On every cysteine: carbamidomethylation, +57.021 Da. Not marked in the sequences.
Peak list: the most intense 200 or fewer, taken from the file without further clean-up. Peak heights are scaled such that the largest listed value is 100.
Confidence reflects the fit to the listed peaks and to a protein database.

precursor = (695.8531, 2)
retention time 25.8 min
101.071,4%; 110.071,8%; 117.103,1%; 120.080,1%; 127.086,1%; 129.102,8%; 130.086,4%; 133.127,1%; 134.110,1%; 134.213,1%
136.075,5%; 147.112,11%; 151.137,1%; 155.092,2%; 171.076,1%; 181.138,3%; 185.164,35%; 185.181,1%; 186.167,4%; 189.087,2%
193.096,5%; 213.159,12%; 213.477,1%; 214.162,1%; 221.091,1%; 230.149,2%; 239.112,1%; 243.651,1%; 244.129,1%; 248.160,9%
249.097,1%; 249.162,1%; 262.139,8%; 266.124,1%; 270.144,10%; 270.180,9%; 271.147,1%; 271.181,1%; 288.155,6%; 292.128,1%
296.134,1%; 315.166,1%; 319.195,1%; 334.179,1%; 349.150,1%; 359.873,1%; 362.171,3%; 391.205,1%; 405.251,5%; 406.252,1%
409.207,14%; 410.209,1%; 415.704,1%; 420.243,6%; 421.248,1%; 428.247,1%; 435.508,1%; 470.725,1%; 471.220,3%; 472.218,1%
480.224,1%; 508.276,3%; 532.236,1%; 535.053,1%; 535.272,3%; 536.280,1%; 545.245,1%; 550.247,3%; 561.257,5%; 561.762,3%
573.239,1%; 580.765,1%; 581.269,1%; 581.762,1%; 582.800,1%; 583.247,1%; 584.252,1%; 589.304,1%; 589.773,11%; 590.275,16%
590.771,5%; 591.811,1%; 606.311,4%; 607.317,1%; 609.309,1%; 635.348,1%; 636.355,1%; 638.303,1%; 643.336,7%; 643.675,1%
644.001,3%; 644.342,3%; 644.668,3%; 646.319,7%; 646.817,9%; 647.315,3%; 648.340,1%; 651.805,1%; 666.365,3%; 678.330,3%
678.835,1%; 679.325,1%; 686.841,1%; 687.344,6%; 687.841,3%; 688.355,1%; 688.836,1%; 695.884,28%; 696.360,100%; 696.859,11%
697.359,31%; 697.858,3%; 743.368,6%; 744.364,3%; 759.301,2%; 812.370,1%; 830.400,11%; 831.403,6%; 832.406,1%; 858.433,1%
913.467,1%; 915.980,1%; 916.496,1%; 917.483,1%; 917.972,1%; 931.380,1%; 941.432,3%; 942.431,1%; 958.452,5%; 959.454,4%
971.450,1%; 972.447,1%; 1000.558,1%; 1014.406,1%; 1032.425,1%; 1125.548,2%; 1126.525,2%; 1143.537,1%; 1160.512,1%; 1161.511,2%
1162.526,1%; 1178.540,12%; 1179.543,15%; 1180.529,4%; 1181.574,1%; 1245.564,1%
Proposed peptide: VIGYQSHADTATK
Match probability: 0.99
Runners-up: -
Mods: none
Share of listed intensity explained: 48%
Bond coverage: 12 of 12
Protein: Eukaryotic translation initiation factor 4E (EIF4E, P06730)
Position in protein: 194-206
Measured neutral mass: 1389.692 Da
Explained peaks: imm Q (101.07) | imm H (110.07) | y1-H2O (129.10) | y1-NH3 (130.09) | imm Y (136.08) | y1 (147.11) | a2 (185.16) | a2 M+1 (186.17) | GY-CO internal (193.10) | b2 (213.16) | b2 M+1 (214.16) | GY internal (221.09) | y2-H2O (230.15) | y2 (248.16) | y2 M+1 (249.16) | b3 (270.18) | b3 M+1 (271.18) | YQ internal (292.13) | SHA internal (296.13) | y3 (319.20) | GYQ internal (349.15) | y8^2+ (415.70) | y4 (420.24) | y4 M+1 (421.25) | y9-H2O^2+ (470.73) | y9-NH3^2+ (471.22) | y5 (535.27) | y5 M+1 (536.28) | y10^2+ (561.26) | y10^2+ M+1 (561.76) | y11-H2O^2+ (580.77) | y11-NH3^2+ (581.27) | y11^2+ (589.77) | y11^2+ M+1 (590.28) | y6 (606.31) | y6 M+1 (607.32) | y12^2+ (646.32) | y12^2+ M+1 (646.82) | y12^2+ M+2 (647.32) | b6 (648.34) | prec-H2O^2+ (686.84) | prec-NH3^2+ (687.34) | prec-NH3^2+ M+1 (687.84) | y7 (743.37) | y7 M+1 (744.36) | y8 (830.40) | y8 M+1 (831.40) | y8 M+2 (832.41) | y9-NH3 (941.43) | y9-NH3 M+1 (942.43) | y9 (958.45) | y9 M+1 (959.45) | b9 (971.45) | b9 M+1 (972.45) | b11-H2O (1125.55) | b11-NH3 (1126.53) | b11 (1143.54) | y11-H2O (1160.51) | y11-NH3 (1161.51) | y11 (1178.54) | y11 M+1 (1179.54)

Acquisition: Taxonomy: Homo sapiens. Experimental condition: strain: HCA2-hTert; material: primary fibroblasts; genotype: ATG5 knockout; treatment: heavy SILAC labeling (13C6 Arg, 13C6 Lys); time: 4 days of labeling; medium: SILAC MEM with 15% dialyzed FBS; setting: confluent quiescent culture; fraction: 3. MS/MS fragmentation: HCD.